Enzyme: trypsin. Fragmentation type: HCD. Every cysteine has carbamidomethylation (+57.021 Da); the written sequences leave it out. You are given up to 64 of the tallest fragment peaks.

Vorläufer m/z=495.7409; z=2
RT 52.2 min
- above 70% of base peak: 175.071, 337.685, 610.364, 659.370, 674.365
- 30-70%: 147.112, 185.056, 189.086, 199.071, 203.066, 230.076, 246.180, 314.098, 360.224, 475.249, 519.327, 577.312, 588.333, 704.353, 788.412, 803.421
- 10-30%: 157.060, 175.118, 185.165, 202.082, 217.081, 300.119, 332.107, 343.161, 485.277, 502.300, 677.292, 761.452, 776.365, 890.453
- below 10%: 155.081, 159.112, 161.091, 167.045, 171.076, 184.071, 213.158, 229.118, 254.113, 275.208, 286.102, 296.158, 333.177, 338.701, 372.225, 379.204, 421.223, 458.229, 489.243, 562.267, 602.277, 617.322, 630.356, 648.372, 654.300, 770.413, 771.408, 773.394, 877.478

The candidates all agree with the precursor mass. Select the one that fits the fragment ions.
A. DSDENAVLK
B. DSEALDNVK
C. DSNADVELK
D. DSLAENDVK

It's B: DSEALDNVK.

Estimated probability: 0.99
Identified fragments: 147.112 (y1), 246.180 (y2), 360.224 (y3), 475.249 (y4), 588.333 (y5), 659.370 (y6), 788.412 (y7), 203.066 (b2), 332.107 (b3), 185.056 (b2-H2O), 314.098 (b3-H2O), 175.071 (a2), 343.161 (internal LDN)